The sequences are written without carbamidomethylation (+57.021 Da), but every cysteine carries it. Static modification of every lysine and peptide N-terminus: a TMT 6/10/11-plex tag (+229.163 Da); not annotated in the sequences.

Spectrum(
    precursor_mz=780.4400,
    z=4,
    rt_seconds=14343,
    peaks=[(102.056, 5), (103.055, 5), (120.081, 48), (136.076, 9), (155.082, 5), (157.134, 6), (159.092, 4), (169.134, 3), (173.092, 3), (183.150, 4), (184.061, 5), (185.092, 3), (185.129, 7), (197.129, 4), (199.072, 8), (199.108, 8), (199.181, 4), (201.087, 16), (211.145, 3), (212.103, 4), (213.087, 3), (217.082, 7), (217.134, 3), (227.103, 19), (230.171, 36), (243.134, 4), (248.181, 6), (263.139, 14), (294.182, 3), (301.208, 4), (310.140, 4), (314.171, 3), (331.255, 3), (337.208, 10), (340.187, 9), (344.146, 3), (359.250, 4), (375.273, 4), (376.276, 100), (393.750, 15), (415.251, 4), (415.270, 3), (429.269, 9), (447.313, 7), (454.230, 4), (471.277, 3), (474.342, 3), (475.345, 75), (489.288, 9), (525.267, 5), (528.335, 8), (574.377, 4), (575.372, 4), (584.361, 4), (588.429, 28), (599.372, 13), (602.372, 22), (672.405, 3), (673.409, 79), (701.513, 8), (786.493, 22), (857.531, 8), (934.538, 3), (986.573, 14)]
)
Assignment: ATSLALAEFPELNASISEAGSELLVK
Conf.: strong
Modified residues: only the fixed ones
Molecular formula: C134[13C]8H234N30[15N]2O45
Monoisotopic mass: 3117.7215 Da
Matched intensity: 76%
Observed mass: 3117.731 Da
Assigned peaks:
imm E	102.056
imm F	120.081
int. LA-CO	157.134
int. AE-CO	173.092
int. LA	185.129
int. SE-H2O	199.072
int. PE-CO	199.108
int. AE	201.087
int. SE	217.082
int. PE	227.103
whole tag	230.171
int. EL	243.134
b1	301.208
int. LAE	314.171
int. PEL	340.187
y1-NH3	359.250
y1	376.276
int. PELN	454.230
b3-H2O	471.277
y2	475.345
b3	489.288
int. PELNA	525.267
a4	574.377
b4-H2O	584.361
y3	588.429
b4	602.372
b5	673.409
y4	701.513
b6	786.493
b7	857.531
b8	986.573

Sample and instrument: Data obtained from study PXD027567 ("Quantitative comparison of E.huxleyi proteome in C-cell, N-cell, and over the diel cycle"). This sample is of Emiliania huxleyi origin. The peptides result from digestion with trypsin. Precursors were fragmented using HCD; instrument: Q Exactive HF.